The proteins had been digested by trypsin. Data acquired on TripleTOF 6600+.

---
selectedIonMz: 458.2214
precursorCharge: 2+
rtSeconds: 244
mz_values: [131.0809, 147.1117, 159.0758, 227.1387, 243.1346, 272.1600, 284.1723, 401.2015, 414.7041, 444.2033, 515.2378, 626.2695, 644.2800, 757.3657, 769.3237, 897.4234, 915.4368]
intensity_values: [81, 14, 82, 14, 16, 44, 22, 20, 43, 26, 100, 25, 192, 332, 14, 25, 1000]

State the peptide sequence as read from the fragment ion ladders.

Precursor neutral mass is 914.428 Da (m/z 458.2214, charge state 2+).

y series read C-terminus first; origin at water plus a proton (19.018):
y1 147.1117: +128.0939 = K
y2 284.1723: +137.0606 = H
y3 444.2033: +160.0310 = C(+57.02)
y4 515.2378: +71.0345 = A
y5 644.2800: +129.0422 = E
y6 757.3657: +113.0857 = L/I
The gap from the last y ion to the whole peptide (MH+) is 158.07, which corresponds to a mass that would fit A + S, or G + T

Reading the b ions from the N-terminus, with a proton (1.007) as the start:
b2 159.0758: +158.0685 = a mass that would fit A + S, or G + T
b3 272.1600: +113.0842 = L/I
b4 401.2015: +129.0415 = E
b ion 769.3237: +368.1222 = an unresolved gap
Step from the final b ion to the whole peptide (MH+ - H2O): 128.10 = K

Putting the steps together: {158.0685}LEAC[Carbamidomethyl]HK. This is not a full sequence. Leu and Ile weigh the same, so both are written L.

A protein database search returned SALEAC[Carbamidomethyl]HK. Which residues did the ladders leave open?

158.0685 Da is SA, whose residues add up to 158.069.
Its calculated mass is 914.428 Da, and the precursor gives 914.428.

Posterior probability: 0.99
Annotated peaks: [(131.0809, "a2"), (147.1117, "y1"), (159.0758, "b2"), (243.1346, "internal LE"), (272.1600, "b3"), (284.1723, "y2"), (401.2015, "b4"), (414.7041, "y7++"), (444.2033, "y3"), (515.2378, "y4"), (626.2695, "y5-H2O"), (644.2800, "y5"), (757.3657, "y6"), (769.3237, "b7"), (915.4368, "p")]